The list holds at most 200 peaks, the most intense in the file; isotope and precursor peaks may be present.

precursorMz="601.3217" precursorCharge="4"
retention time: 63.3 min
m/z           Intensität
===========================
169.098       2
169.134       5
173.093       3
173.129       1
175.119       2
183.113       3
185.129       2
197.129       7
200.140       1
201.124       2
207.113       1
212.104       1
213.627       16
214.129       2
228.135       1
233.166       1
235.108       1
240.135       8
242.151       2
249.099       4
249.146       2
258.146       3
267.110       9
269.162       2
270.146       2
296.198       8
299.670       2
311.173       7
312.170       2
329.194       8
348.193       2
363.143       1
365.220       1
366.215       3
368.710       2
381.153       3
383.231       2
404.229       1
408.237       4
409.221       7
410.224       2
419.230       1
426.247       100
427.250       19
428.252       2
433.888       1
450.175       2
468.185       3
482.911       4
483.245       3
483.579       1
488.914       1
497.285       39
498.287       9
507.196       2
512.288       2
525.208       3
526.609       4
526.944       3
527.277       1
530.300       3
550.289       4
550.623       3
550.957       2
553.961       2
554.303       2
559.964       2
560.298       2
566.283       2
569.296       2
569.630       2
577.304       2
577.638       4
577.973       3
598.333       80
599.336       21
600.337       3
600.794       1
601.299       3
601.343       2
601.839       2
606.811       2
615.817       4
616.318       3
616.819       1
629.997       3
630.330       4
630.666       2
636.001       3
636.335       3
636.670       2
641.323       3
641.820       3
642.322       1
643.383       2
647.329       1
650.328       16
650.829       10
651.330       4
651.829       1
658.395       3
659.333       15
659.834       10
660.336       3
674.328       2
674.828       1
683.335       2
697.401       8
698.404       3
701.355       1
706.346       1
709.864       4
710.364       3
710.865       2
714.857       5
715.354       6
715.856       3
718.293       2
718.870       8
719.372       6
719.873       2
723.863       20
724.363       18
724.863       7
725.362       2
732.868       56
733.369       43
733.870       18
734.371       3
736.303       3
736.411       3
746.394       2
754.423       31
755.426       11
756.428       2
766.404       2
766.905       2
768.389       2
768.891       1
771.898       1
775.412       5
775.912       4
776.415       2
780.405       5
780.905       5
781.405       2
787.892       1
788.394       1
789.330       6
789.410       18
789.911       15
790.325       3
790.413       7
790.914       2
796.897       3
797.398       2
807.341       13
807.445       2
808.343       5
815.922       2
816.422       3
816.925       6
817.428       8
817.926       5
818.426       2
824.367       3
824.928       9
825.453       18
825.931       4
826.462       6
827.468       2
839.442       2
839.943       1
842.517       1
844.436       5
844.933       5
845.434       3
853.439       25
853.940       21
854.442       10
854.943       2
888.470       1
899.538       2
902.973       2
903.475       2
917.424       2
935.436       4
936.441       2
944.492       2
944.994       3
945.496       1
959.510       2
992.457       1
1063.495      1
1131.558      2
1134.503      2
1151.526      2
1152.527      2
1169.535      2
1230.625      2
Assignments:
  169.098 internal AP
  169.134 internal PV-CO
  173.093 internal TA
  173.129 internal VT-CO
  175.119 y1
  183.113 internal VT-H2O
  185.129 internal IA
  197.129 internal PV
  200.140 internal AK
  201.124 internal VT
  207.113 internal SF-CO
  212.104 internal PN
  213.627 y4(2+)
  214.129 y2-H2O
  228.135 internal AGV
  235.108 internal SF
  240.135 internal GVT-H2O
  242.151 internal IAG
  249.099 b2-H2O
  249.146 y5(2+)
  258.146 internal GVT
  267.110 b2
  270.146 internal TAP
  296.198 internal PVV
  299.670 y6(2+)
  312.170 y3-NH3
  329.194 y3
  348.193 internal SFI
  363.143 b3-H2O
  368.710 y8-H2O(2+)
  381.153 b3
  383.231 internal PVVS
  404.229 y9-H2O(2+)
  408.237 y4-H2O
  409.221 y4-NH3
  410.224 y4-NH3 M+1
  419.230 internal SFIA
  426.247 y4
  427.250 y4 M+1
  428.252 y4 M+2
  450.175 b4-H2O
  468.185 b4
  488.914 b14(3+)
  497.285 y5
  498.287 y5 M+1
  507.196 b5-H2O
  525.208 b5
  526.609 b15(3+)
  526.944 b15(3+) M+1
  527.277 b15(3+) M+2
  530.300 internal PVVSF
  550.289 b16(3+)
  550.623 b16(3+) M+1
  550.957 b16(3+) M+2
  566.283 b11(2+)
  569.296 b17(3+)
  569.630 b17(3+) M+1
  598.333 y6
  599.336 y6 M+1
  600.337 y6 M+2
  601.343 y6 M+3
  606.811 b12-H2O(2+)
  615.817 b12(2+)
  616.318 b12(2+) M+1
  616.819 b12(2+) M+2
  636.001 b19(3+)
  636.335 b19(3+) M+1
  636.670 b19(3+) M+2
  643.383 internal PVVSFI
  650.328 b13-H2O(2+)
  650.829 b13-H2O(2+) M+1
  651.330 b13-H2O(2+) M+2
  651.829 b13-H2O(2+) M+3
  659.333 b13(2+)
  659.834 b13(2+) M+1
  660.336 b13(2+) M+2
  697.401 y7
  698.404 y7 M+1
  718.293 b7-H2O
  723.863 b14-H2O(2+)
  724.363 b14-H2O(2+) M+1
  724.863 b14-H2O(2+) M+2
  725.362 b14-H2O(2+) M+3
  732.868 b14(2+)
  733.369 b14(2+) M+1
  733.870 b14(2+) M+2
  734.371 b14(2+) M+3
  736.303 b7
  736.411 y8-H2O
  754.423 y8
  755.426 y8 M+1
  756.428 y8 M+2
  780.405 b15-H2O(2+)
  780.905 b15-H2O(2+) M+1
  781.405 b15-H2O(2+) M+2
  789.330 b8-H2O
  789.410 b15(2+)
  789.911 b15(2+) M+1
  790.413 b15(2+) M+2
  790.914 b15(2+) M+3
  807.341 b8
  807.445 y9-H2O
  808.343 b8 M+1
  815.922 b16-H2O(2+)
  816.422 b16-NH3(2+)
  824.928 b16(2+)
  825.453 y9
  826.462 y9 M+1
  827.468 y9 M+2
  844.436 b17-H2O(2+)
  844.933 b17-H2O(2+) M+1
  845.434 b17-H2O(2+) M+2
  853.439 b17(2+)
  853.940 b17(2+) M+1
  854.442 b17(2+) M+2
  854.943 b17(2+) M+3
  902.973 b18(2+)
  903.475 b18(2+) M+1
  917.424 b9-H2O
  935.436 b9
  936.441 b9 M+1
  944.492 b19-H2O(2+)
  944.994 b19-H2O(2+) M+1
  945.496 b19-H2O(2+) M+2
  1131.558 b11
  1230.625 b12
Shortlist:
1. EHNSGPNAKPVVSFIAGVTAPPGR (confidence 99%)
Modified residues: none
Formula: C106H168N32O32
Error: +3.1 ppm
Backbone bonds with an ion: 19 of 23
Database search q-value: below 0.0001
Protein match: Succinate--CoA ligase [ADP/GDP-forming] subunit alpha, mitochondrial (Suclg1, A0A8C2LLF2)
Organism: Cricetulus griseus
Precursor neutral mass: 2401.258 Da
Order not fixed by the main ion series: E1-H2, P6-N7, P10-V11, P22-G23

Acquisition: Source species: Cricetulus griseus. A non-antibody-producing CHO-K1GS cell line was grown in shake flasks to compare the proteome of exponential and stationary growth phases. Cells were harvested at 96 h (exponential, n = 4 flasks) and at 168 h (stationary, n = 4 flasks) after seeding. Sample conditions: strain: CHO-K1GS (non-antibody producing); material: cell pellet; medium: CD FortiCHO with 4 mM L-glutamine; treatment: cycloheximide before harvest; dose: 100 µg/ml for 5 min; time: 96 h (exponential phase). Proteolysis was carried out with trypsin. Measured on Orbitrap Eclipse (HCD).